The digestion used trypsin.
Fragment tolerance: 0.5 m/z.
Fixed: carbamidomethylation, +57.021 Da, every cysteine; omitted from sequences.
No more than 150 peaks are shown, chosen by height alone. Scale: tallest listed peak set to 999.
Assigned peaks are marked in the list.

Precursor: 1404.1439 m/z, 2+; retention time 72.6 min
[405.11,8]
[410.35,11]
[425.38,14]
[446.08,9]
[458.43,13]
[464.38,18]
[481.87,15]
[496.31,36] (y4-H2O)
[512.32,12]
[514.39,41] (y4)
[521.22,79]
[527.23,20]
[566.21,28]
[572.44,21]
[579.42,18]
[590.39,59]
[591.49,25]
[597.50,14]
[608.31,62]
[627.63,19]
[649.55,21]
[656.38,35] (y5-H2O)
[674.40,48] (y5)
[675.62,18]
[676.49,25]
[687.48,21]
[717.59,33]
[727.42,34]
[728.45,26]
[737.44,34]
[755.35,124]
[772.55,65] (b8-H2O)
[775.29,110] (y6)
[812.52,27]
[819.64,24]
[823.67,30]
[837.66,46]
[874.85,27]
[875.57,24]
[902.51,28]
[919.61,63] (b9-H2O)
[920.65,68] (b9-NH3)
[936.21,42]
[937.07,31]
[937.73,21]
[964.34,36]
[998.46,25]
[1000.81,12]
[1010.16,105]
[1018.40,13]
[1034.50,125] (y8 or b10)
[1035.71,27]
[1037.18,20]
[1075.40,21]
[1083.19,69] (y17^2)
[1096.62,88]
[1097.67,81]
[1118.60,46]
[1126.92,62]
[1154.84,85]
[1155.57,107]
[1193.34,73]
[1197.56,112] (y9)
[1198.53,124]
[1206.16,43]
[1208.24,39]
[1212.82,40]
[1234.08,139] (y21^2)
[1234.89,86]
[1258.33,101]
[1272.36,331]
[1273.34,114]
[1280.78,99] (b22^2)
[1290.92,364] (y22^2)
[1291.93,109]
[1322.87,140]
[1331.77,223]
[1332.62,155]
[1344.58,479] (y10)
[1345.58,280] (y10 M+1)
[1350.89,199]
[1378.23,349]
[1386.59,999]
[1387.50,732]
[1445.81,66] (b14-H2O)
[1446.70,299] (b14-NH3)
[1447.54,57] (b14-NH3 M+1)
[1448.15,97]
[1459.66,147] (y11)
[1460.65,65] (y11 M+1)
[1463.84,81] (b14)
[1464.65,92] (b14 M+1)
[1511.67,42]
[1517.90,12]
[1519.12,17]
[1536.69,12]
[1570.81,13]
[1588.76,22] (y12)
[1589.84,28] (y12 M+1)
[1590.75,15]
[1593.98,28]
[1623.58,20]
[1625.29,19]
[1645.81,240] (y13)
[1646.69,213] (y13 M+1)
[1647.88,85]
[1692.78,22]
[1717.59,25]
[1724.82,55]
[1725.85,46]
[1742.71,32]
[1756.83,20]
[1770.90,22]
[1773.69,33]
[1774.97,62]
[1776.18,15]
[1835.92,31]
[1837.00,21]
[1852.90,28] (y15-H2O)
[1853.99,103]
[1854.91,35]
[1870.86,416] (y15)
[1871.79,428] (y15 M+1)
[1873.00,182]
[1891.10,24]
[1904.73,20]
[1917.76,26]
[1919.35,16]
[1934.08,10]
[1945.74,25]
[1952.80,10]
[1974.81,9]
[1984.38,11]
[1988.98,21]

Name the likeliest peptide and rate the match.
QVIGTGSFFPKGEDFYCVTCHETK 99%

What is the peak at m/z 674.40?
Peak at m/z 674.40, assigned y5: the last 5 residues (CHETK), charge 1+.

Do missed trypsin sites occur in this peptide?
1 found, after K11.